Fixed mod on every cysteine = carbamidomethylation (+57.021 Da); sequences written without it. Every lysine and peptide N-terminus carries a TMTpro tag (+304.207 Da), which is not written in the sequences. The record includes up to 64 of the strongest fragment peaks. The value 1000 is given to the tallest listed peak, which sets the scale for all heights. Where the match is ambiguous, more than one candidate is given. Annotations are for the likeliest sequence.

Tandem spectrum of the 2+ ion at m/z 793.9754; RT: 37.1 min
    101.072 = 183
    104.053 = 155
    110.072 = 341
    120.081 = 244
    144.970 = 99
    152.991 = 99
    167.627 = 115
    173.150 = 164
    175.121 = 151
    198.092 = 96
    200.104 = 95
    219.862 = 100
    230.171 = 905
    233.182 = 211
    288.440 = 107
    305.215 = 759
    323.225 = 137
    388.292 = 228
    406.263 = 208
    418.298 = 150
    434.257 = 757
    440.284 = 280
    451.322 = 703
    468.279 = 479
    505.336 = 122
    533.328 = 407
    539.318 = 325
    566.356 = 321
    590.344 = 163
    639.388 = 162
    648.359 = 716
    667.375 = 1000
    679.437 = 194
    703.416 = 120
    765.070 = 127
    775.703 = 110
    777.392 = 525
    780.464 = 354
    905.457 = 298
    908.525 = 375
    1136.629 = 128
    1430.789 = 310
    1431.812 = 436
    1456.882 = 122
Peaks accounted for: 451.32 -> y1, 566.36 -> y2, 679.44 -> y3, 468.28 -> b1, 539.32 -> b2, 667.38 -> b3, 780.46 -> b4, 908.53 -> b5, 1136.63 -> b7, 440.28 -> a1, 639.39 -> a3, 101.07 -> Imm-Q, 305.22 -> tag ion
Peptide matches:
* YAQIQLDK (0.99)
Modifications: only the fixed ones
Mass error: +2.4 ppm
Intensity explained: 40%
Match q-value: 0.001

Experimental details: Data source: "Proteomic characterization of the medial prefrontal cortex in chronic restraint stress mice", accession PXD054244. Material from Mus musculus was analysed. The sample: material: medial prefrontal cortex. Protease used: trypsin. The mass spectrometer used for acquisition was Orbitrap Fusion Lumos.